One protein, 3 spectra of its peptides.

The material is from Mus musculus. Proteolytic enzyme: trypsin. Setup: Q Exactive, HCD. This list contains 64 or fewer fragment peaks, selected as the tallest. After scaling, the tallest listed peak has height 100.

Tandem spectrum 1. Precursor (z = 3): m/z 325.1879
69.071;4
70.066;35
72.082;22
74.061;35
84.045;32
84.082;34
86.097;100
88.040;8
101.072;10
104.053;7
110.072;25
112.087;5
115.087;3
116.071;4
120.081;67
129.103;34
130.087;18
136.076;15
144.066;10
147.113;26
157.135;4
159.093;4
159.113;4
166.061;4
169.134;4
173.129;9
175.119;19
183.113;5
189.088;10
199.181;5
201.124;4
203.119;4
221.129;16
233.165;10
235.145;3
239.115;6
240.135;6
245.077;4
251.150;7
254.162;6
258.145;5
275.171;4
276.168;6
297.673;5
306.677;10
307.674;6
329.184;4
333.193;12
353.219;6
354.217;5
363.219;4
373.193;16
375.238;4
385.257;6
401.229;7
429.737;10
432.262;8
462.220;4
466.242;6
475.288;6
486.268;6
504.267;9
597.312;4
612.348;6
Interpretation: TFLHTVQK 99%
Assigned peaks:
69.071;4 (?)
70.066;35 (?)
72.082;22 (immonium V)
74.061;35 (y_1++)
84.045;32 (immonium Q-NH3)
84.082;34 (immonium K-NH3)
86.097;100 (immonium L/I)
88.040;8 (?)
101.072;10 (immonium Q)
104.053;7 (?)
110.072;25 (immonium H)
112.087;5 (?)
115.087;3 (?)
116.071;4 (?)
120.081;67 (immonium F)
129.103;34 (y_1-H2O)
130.087;18 (y_1-NH3)
136.076;15 (?)
144.066;10 (?)
147.113;26 (y_1)
157.135;4 (?)
159.093;4 (?)
159.113;4 (?)
166.061;4 (?)
169.134;4 (?)
173.129;9 (int TV-CO)
175.119;19 (?)
183.113;5 (int TV-H2O)
189.088;10 (?)
199.181;5 (?)
201.124;4 (int TV)
203.119;4 (?)
221.129;16 (a_2)
233.165;10 (?)
235.145;3 (?)
239.115;6 (int HT)
240.135;6 (?)
245.077;4 (?)
251.150;7 (int LH)
254.162;6 (?)
258.145;5 (y_2-NH3)
275.171;4 (y_2)
276.168;6 (?)
297.673;5 (y_5-H2O++)
306.677;10 (y_5++)
307.674;6 (?)
329.184;4 (int TVQ)
333.193;12 (?)
353.219;6 (?)
354.217;5 (y_6-H2O++)
363.219;4 (y_6++)
373.193;16 (?)
375.238;4 (?)
385.257;6 (?)
401.229;7 (?)
429.737;10 (?)
432.262;8 (?)
462.220;4 (?)
466.242;6 (int HTVQ)
475.288;6 (y_4)
486.268;6 (?)
504.267;9 (?)
597.312;4 (?)
612.348;6 (y_5)

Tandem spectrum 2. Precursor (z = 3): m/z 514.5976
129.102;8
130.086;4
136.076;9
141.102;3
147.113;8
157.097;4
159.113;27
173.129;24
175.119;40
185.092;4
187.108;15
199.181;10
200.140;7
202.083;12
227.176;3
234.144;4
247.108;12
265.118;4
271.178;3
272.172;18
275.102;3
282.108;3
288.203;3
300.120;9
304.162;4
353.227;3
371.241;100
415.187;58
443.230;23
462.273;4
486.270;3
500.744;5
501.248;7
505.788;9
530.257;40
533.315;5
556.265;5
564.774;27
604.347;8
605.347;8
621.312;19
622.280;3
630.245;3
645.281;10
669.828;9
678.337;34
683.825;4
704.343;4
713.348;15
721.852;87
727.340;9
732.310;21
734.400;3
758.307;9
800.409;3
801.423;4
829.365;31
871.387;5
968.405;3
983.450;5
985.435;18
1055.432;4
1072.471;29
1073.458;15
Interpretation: VSNIQDENRDPVR 99%
Assigned peaks:
129.102;8 (?)
130.086;4 (?)
136.076;9 (?)
141.102;3 (?)
147.113;8 (?)
157.097;4 (?)
159.113;27 (a_2)
173.129;24 (?)
175.119;40 (y_1)
185.092;4 (?)
187.108;15 (b_2)
199.181;10 (?)
200.140;7 (?)
202.083;12 (int SN)
227.176;3 (?)
234.144;4 (?)
247.108;12 (?)
265.118;4 (?)
271.178;3 (?)
272.172;18 (?)
275.102;3 (?)
282.108;3 (?)
288.203;3 (?)
300.120;9 (?)
304.162;4 (?)
353.227;3 (y_3-H2O)
371.241;100 (y_3)
415.187;58 (?)
443.230;23 (y_7++)
462.273;4 (?)
486.270;3 (y_4)
500.744;5 (y_8++)
501.248;7 (?)
505.788;9 (?)
530.257;40 (?)
533.315;5 (?)
556.265;5 (y_9-NH3++)
564.774;27 (y_9++)
604.347;8 (?)
605.347;8 (?)
621.312;19 (y_10++)
622.280;3 (?)
630.245;3 (?)
645.281;10 (?)
669.828;9 (y_11-NH3++)
678.337;34 (y_11++)
683.825;4 (?)
704.343;4 (?)
713.348;15 (?)
721.852;87 (y_12++)
727.340;9 (?)
732.310;21 (?)
734.400;3 (?)
758.307;9 (?)
800.409;3 (?)
801.423;4 (?)
829.365;31 (?)
871.387;5 (?)
968.405;3 (?)
983.450;5 (y_8-NH3)
985.435;18 (?)
1055.432;4 (?)
1072.471;29 (?)
1073.458;15 (?)

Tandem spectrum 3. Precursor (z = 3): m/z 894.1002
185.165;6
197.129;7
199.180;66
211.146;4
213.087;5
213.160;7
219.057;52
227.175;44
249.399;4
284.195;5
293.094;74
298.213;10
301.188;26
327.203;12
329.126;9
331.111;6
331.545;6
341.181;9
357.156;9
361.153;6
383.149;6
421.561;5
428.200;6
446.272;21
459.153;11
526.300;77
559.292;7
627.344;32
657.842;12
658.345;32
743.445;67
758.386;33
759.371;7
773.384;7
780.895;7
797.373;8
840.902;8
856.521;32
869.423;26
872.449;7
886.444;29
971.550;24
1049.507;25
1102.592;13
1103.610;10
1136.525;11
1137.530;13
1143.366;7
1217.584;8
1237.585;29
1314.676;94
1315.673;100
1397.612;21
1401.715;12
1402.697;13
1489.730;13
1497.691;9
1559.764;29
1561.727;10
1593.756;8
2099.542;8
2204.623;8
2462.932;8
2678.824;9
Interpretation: VLNMTVDVQSPVC[+57.0215]TSYQMTPQGPK 99%
Assigned peaks:
185.165;6 (a_2)
197.129;7 (?)
199.180;66 (?)
211.146;4 (?)
213.087;5 (?)
213.160;7 (b_2)
219.057;52 (?)
227.175;44 (?)
249.399;4 (?)
284.195;5 (?)
293.094;74 (?)
298.213;10 (?)
301.188;26 (y_3)
327.203;12 (b_3)
329.126;9 (?)
331.111;6 (?)
331.545;6 (?)
341.181;9 (?)
357.156;9 (int PVC[+57.0215])
361.153;6 (int VC[+57.0215]T)
383.149;6 (?)
421.561;5 (?)
428.200;6 (?)
446.272;21 (?)
459.153;11 (?)
526.300;77 (y_5)
559.292;7 (b_5)
627.344;32 (y_6)
657.842;12 (?)
658.345;32 (?)
743.445;67 (?)
758.386;33 (y_7)
759.371;7 (?)
773.384;7 (b_7)
780.895;7 (?)
797.373;8 (y_14++)
840.902;8 (y_15++)
856.521;32 (?)
869.423;26 (y_8-NH3)
872.449;7 (b_8)
886.444;29 (y_8)
971.550;24 (?)
1049.507;25 (y_9)
1102.592;13 (?)
1103.610;10 (?)
1136.525;11 (y_10)
1137.530;13 (y_10 isotope)
1143.366;7 (?)
1217.584;8 (?)
1237.585;29 (y_11)
1314.676;94 (?)
1315.673;100 (?)
1397.612;21 (y_12)
1401.715;12 (?)
1402.697;13 (?)
1489.730;13 (?)
1497.691;9 (?)
1559.764;29 (?)
1561.727;10 (?)
1593.756;8 (y_14)
2099.542;8 (?)
2204.623;8 (?)
2462.932;8 (?)
2678.824;9 (?)
Likely co-fragmented peptide: IIASSPDMDLPTVSALR (2+, m/z 893.48): b_2 227.175, b_3 298.213, y_4 446.272, y_7 743.445, y_8 856.521, y_9 971.550, y_10 1102.592, y_12 1314.676, y_15 1559.764

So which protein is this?
Inner centromere protein (Incenp, Q9WU62).

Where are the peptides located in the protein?
VSNIQDENRDPVR (71-83), TFLHTVQK (468-475), VLNMTVDVQSPVCTSYQMTPQGPK (757-780).

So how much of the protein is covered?
Together they cover 45 out of 880 residues (5%).